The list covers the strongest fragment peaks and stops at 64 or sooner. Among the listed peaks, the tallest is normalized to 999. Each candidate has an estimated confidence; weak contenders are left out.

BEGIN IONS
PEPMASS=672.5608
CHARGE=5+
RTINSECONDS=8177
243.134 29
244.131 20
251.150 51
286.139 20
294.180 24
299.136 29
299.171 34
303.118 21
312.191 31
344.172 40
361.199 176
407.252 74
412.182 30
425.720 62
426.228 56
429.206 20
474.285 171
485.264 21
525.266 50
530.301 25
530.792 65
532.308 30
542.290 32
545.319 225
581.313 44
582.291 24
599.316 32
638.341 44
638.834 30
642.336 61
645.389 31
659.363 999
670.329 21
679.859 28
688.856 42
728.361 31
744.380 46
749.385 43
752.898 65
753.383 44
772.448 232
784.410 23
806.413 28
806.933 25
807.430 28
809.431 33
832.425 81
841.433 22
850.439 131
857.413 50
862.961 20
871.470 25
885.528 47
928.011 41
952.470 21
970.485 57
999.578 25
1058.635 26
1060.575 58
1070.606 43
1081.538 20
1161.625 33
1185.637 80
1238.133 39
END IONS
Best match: LHRPNMTPLTNTQLEEGLKDANLLNALWR
ID confidence: very strong
Elemental formula: C147H240N44O44S | Calculated mass: 3357.7616 Da | Precursor mass error: +1.8 ppm | Explained intensity: 80% | Cleavages seen: 20 of 28 | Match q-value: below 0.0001 | Order not fixed by the main ion series: L1-H2, P4-M6, P8-L9, E16-K19, W28-R29
Peak labels: 361.199 (y2); 474.285 (y3); 545.319 (y4); 659.363 (y5); 772.448 (y6); 885.528 (y7); 999.578 (y8); 1070.606 (y9); 1185.637 (y10); 806.933 (y14²⁺); 871.470 (y15²⁺); 928.011 (y16²⁺); 251.150 (b2); 407.252 (b3); 749.385 (b6); 850.439 (b7); 425.720 (b7²⁺); 1060.575 (b9); 530.792 (b9²⁺); 1161.625 (b10); 581.313 (b10²⁺); 638.341 (b11²⁺); 688.856 (b12²⁺); 752.898 (b13²⁺); 809.431 (b14²⁺); 344.172 (y2-NH3); 642.336 (y5-NH3); 862.961 (y15-NH3²⁺); 832.425 (b7-H2O); 679.859 (b12-H2O²⁺); 744.380 (b13-NH3²⁺); 243.134 (int(LE)); 244.131 (int(KD)); 294.180 (int(TPL-H2O)); 299.171 (int(ANL)); 312.191 (int(TPL)); 807.430 (y14²⁺+i)

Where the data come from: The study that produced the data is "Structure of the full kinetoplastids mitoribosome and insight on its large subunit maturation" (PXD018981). The study covers Leishmania tarentolae and Trypanosoma cruzi cruzi. The sample was digested using trypsin. MS/MS on Q Exactive, fragmentation by HCD.